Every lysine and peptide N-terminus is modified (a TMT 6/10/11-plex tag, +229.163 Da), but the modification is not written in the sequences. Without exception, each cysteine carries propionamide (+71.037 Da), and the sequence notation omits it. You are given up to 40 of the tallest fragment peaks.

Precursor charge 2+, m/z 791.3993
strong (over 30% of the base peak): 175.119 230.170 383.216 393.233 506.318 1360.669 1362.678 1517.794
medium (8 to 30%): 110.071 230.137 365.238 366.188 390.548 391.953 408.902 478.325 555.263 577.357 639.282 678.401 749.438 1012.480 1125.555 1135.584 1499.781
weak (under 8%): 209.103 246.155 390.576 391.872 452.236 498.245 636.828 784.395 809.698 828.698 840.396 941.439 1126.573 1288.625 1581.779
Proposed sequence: YLATASTM[+15.9949]DHAR
Assignment confidence: firm, 99%
Modifications: oxidation on M8
Monoisotopic mass: 1580.7820 Da
Explained intensity: 60%
Protein's organism: Mus musculus
Measured neutral mass: 1580.784 Da
Order taken from the database: S6-M8
Peak annotations:
110.071  H immonium
175.119  y1
209.103  HA internal
230.170  intact tag
246.155  y2
365.238  a1
366.188  y3-NH3
383.216  y3
393.233  b1
478.325  a2
498.245  y4
506.318  b2
577.357  b3
678.401  b4
749.438  b5
840.396  y8-CH4SO
941.439  y9-CH4SO
1012.480  y10-CH4SO
1135.584  b9-CH4SO

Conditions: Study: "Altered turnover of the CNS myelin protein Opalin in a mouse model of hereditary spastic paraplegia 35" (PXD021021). Derived from Mus musculus. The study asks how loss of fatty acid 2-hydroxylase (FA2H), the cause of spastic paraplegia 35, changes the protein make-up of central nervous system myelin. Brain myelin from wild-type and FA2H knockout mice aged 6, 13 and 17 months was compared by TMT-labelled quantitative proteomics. Sample details: material: brain myelin; mixed conditions: wild type and FA2H knockout at 6, 13 and 17 months. Enzyme used for proteolysis: trypsin. The instrument was LTQ Orbitrap Velos. Charge deconvolution was applied to those fragments whose charge was readable.